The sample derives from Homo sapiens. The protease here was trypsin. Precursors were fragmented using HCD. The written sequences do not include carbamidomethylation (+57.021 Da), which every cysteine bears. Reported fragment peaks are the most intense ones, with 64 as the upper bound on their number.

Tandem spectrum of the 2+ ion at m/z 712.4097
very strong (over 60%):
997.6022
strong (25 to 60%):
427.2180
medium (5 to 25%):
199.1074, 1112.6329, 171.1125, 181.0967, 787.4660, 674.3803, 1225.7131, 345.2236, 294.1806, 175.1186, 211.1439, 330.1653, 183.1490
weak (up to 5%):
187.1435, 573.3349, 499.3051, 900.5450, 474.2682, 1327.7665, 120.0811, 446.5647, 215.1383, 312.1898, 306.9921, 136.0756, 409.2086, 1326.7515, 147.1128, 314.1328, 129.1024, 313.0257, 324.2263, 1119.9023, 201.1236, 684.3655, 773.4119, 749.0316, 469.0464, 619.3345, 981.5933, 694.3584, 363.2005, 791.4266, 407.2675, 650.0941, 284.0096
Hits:
  PTLDPIITVEGLR [high, 99%]
Modifications: none
Molecular formula: C64H110N16O20
Monoisotopic mass: 1422.8082 Da
Share of listed intensity explained: 91%
From protein: Cysteine-rich protein 2-binding protein (KAT14, Q9H8E8)
Measured neutral mass: 1422.805 Da
Annotated peaks:
171.1125: a2
175.1186: y1
181.0967: b2-H2O
183.1490: internal PI-CO
187.1435: internal TL-CO
199.1074: b2
201.1236: internal TV
211.1439: internal PI
215.1383: internal TL
294.1806: b3-H2O
312.1898: b3
324.2263: internal PII
330.1653: internal TLD
345.2236: y3
409.2086: b4-H2O
427.2180: b4
474.2682: y4
499.3051: y9++
573.3349: y5
674.3803: y6
787.4660: y7
900.5450: y8
997.6022: y9
1112.6329: y10
1225.7131: y11
1326.7515: y12